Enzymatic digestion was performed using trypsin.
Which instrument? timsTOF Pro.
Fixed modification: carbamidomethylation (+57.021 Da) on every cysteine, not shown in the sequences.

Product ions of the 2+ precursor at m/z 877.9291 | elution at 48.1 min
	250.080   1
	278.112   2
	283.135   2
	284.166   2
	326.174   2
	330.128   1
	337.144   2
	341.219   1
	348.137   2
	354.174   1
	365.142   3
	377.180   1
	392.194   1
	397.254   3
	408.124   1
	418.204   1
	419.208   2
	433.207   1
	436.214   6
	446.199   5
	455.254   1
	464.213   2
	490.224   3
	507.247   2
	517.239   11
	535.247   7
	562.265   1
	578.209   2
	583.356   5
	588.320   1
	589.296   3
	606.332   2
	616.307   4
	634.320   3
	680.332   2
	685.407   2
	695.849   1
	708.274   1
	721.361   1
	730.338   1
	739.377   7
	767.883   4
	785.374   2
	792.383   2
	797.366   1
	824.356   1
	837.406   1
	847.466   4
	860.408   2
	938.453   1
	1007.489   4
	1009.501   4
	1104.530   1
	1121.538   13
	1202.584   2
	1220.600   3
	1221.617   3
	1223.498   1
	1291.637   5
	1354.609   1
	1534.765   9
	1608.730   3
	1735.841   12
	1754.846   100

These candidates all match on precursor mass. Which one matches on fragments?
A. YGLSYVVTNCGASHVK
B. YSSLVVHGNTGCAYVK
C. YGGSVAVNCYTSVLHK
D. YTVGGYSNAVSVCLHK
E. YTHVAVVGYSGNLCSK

YGGSVAVNCYTSVLHK, choice C. Tally of matched b and y ions: 3 for A, 1 for B, 18 for C, 3 for D and 1 for E.

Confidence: high
Fragment matches: y2 +HK = 284.166 | y3 +L = 397.254 | y5 +SV = 583.356 | y7 +YT = 847.466 | y8 +C = 1007.489 | y9 +N = 1121.538 | y10 +V = 1220.600 | y11 +A = 1291.637 | y12++ +V = 695.849 | y13++ +S = 739.377 | y14 +G = 1534.765 | y14++ = 767.883 | b3 +YGG = 278.112 | b4 +S = 365.142 | b5 +V = 464.213 | b6 +A = 535.247 | b7 +V = 634.320 | b15 = 1608.730 | y9-NH3 = 1104.530 | y10-H2O = 1202.584 | b5-H2O = 446.199 | b6-H2O = 517.239 | b7-H2O = 616.307 | b8-H2O = 730.338 | a5 = 436.214 | p = 1754.846